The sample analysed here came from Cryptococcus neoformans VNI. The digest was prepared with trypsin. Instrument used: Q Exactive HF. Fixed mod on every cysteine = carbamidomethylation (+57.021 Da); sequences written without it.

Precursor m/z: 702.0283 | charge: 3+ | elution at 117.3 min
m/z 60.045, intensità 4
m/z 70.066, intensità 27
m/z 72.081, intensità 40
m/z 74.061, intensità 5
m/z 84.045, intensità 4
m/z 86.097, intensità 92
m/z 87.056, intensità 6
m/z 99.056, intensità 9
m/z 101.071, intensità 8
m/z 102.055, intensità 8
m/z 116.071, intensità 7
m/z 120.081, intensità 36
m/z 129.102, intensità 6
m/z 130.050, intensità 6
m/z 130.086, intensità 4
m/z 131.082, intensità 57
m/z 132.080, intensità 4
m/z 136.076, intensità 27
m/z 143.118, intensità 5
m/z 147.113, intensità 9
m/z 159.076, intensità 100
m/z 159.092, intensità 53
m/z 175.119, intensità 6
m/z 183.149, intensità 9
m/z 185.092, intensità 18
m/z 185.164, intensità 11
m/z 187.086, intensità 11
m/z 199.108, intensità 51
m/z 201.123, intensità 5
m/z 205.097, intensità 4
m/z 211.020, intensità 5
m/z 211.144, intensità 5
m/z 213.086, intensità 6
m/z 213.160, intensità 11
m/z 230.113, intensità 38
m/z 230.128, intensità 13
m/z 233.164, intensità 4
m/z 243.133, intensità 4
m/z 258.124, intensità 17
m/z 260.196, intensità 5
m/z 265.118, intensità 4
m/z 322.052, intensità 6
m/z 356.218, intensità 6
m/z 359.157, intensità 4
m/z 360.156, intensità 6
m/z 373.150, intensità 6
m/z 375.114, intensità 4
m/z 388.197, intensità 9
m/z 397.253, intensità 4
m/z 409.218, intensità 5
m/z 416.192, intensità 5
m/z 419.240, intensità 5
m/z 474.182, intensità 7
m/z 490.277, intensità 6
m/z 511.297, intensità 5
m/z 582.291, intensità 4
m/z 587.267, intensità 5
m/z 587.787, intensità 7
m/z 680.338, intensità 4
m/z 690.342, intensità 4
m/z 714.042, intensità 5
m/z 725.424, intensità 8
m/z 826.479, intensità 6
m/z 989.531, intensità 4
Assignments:
147.113,y1 +K
74.061,y1²⁺
260.196,y2 +I
397.253,y3 +H
511.297,y4 +N
725.424,y6 +TL
826.479,y7 +T
989.531,y8 +Y
159.076,b2 +SA
230.113,b3 +A
416.192,b4 +W
129.102,y1-H2O
130.086,y1-NH3
60.045,a1
131.082,a2
388.197,a4
185.164,VL-CO internal
213.160,VL internal
230.128,AW-CO internal
258.124,AW internal
265.118,YT internal
359.157,DSGV internal
373.150,AWD internal
375.114,DDSG internal
72.081,Imm-V
86.097,Imm-L/I
87.056,Imm-N
136.076,Imm-Y
159.092,Imm-W
Top hit: SAAWDDSGVLIYTTLNHIK
Assignment confidence: confident
Calculated monoisotopic mass: 2103.0637 Da; Intensity explained: 64%; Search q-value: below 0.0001; From protein: Coatomer subunit alpha (CNAG_03554, J9VR74); Species: Cryptococcus neoformans; Order taken from the database: S1-A2, D5-I11, T14-L15